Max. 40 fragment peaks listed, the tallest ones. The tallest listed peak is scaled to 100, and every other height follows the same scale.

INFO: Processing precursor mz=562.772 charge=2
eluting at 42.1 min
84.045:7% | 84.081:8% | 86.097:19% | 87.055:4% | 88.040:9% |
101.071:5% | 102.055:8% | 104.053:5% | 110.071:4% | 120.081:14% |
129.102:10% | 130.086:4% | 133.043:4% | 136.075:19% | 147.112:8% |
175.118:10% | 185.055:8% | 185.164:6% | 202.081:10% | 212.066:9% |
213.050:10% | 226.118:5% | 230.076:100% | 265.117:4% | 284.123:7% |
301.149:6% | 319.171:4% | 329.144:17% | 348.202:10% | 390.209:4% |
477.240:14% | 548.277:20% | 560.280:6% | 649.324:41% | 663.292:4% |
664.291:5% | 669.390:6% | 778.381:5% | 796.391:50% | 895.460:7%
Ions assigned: [(175.118, "y1"), (319.171, "y3"), (390.209, "y4"), (477.240, "y5"), (548.277, "y6"), (649.324, "y7"), (796.391, "y8"), (895.460, "y9"), (230.076, "b2"), (329.144, "b3"), (778.381, "y8-H2O"), (212.066, "b2-H2O"), (213.050, "b2-NH3"), (88.040, "a1"), (202.081, "a2"), (301.149, "a3"), (87.055, "imm. N"), (120.081, "imm. F")]
Match: DNVFTASAGSR
Assignment confidence: confident
Other contenders: none
Elemental formula: C46H73N15O18; Share of listed intensity explained: 67%; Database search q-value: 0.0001; Measured neutral mass: 1123.529 Da; Order not shown by the fragments: D1-N2, G9-S10

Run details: This one is from Sparus aurata. Recorded for this sample: material: skin mucus; treatment: hypoxia. The sample was digested using trypsin. The instrument in this experiment was Q Exactive.